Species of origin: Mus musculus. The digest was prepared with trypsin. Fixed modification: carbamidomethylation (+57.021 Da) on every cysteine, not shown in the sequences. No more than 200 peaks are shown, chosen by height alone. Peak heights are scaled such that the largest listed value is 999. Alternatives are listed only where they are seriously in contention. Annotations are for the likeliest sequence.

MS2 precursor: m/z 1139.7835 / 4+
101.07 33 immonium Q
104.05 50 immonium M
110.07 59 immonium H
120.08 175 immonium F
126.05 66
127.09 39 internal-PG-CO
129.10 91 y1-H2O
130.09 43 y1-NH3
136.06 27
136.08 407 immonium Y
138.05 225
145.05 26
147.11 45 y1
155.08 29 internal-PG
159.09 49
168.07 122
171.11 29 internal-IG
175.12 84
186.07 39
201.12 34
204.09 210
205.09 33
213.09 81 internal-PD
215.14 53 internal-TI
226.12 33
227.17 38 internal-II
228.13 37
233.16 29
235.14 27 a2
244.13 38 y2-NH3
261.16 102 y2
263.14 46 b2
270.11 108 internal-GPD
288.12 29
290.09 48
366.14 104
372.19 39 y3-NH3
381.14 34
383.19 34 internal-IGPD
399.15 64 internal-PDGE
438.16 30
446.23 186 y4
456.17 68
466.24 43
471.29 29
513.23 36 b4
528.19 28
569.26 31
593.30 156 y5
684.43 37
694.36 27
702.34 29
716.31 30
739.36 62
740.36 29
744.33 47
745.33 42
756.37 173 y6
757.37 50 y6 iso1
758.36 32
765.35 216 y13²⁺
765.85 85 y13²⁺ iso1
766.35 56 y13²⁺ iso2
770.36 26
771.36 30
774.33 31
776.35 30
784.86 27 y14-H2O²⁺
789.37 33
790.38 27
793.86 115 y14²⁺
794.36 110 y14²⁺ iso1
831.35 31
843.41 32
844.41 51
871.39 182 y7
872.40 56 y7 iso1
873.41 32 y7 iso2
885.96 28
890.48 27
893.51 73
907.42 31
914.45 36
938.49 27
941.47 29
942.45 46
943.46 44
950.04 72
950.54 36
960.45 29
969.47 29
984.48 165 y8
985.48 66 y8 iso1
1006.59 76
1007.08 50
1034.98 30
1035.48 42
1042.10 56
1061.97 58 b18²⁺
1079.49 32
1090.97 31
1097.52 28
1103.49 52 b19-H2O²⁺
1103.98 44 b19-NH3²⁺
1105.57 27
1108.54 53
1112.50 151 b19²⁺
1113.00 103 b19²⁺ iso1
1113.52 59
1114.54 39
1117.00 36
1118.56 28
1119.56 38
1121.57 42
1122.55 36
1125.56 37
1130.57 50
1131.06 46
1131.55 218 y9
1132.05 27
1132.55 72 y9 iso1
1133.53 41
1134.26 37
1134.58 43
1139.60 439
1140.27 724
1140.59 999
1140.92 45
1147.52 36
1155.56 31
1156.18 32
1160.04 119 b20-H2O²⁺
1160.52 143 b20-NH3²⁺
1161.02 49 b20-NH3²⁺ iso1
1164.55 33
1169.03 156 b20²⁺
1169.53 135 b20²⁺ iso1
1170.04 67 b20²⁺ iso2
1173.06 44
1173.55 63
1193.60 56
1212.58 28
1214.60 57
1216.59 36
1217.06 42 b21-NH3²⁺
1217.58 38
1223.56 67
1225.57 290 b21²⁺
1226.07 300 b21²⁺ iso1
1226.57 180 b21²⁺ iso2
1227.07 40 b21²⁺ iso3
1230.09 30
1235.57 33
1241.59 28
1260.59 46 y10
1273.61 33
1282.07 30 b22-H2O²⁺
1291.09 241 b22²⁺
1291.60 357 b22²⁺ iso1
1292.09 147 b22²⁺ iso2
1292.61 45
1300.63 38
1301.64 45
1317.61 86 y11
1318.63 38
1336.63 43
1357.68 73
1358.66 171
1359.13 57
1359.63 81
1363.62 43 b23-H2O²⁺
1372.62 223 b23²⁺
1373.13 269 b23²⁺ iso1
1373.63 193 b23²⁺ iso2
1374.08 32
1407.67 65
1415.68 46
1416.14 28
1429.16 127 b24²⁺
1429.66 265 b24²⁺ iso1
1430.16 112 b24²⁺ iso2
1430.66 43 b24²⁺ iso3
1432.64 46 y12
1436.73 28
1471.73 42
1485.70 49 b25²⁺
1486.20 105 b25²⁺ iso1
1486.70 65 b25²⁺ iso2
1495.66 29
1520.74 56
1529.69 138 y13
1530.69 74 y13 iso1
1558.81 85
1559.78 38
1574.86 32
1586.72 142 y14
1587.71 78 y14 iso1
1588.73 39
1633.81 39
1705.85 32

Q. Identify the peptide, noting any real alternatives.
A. VYYSPGPKDEDEDYIVDHTIIMYLIGPDGEFLDYFGQNK
Confidence in the match: secure, 99%
Other candidates: none

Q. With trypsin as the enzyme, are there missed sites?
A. It contains 1, located after K8.

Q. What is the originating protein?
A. Protein SCO1 homolog, mitochondrial (Sco1, Q5SUC9), residues 226 to 264.